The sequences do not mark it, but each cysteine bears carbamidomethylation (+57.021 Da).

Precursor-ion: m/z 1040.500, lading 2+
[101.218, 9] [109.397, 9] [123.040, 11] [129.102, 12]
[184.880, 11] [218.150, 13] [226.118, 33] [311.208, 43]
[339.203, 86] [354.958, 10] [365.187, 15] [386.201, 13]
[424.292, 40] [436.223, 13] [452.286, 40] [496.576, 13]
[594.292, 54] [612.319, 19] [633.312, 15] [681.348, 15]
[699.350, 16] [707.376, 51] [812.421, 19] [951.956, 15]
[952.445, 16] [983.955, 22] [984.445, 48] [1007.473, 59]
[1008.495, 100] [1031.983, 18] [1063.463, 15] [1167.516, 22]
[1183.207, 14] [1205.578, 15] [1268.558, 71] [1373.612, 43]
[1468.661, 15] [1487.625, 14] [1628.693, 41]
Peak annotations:
y2 +AK	218.150
y3 +M[+15.9949]	365.187
y4 +A	436.223
y6 +GT	594.292
y7 +I	707.376
y11	1007.473
y12 +C	1167.516
y13 +T	1268.558
y15 +SL	1468.661
y16 +C	1628.693
y20++	983.955
b4	339.203
b5 +I	452.286
b6 +C	612.319
b7 +S	699.350
b8 +L	812.421
b14	1373.612
y1-H2O	129.102
y20-CH4SO++	951.956
b7-H2O	681.348
a4	311.208
a5	424.292
precursor-CH4SO++	1008.495
precursor-NH3++	1031.983
internal-PGA	226.118
Proposed peptides:
* LPGAICSLTCGGADIGTAM[+15.9949]AK - almost certain, 99%
Explained intensity: 80%
Bond coverage: 13 of 20
From protein: Alpha-aminoadipic semialdehyde dehydrogenase (ALDH7A1, P49419)
Position in protein: 243-263
Species: Homo sapiens
Neutral mass: 2078.985 Da
Order not fixed by the main ion series: P2-A4, G11-D14, G16-T17, A20-K21

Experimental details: Sample species: Homo sapiens. Conditions of this sample: method: Q Exactive, LC-MS/MS. The proteins had been digested by trypsin. Peptides were fragmented with HCD.